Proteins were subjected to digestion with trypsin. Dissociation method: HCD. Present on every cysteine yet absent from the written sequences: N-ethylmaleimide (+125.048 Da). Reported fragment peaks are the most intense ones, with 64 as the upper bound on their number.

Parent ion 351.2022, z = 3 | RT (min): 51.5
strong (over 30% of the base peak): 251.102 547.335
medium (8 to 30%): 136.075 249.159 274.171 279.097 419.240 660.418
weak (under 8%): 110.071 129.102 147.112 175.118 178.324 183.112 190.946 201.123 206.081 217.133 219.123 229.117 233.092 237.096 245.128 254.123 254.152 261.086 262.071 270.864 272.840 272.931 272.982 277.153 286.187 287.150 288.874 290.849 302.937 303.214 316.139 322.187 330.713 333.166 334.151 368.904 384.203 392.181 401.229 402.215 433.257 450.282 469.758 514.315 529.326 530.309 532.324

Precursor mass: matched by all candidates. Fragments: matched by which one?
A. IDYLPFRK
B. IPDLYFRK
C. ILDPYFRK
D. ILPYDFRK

It is A, IDYLPFRK. Matching b and y ions: 10 for A, 4 for B, 4 for C and 4 for D.

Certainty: 0.99
Assignments:
mz,ion
129.102,y1-18
136.075,imm Y
147.112,y1
201.123,a2
217.133,y3-17(2+)
229.117,b2
245.128,int. PF
249.159,int. YL-28
251.102,int. DY-28
274.171,y4(2+)
277.153,int. YL
279.097,int. DY
286.187,y2-17
303.214,y2
330.713,y5(2+)
392.181,b3
401.229,int. PFR
433.257,y3-17
450.282,y3
469.758,y7(2+)
514.315,int. LPFR
529.326,y4-18
530.309,y4-17
547.335,y4
660.418,y5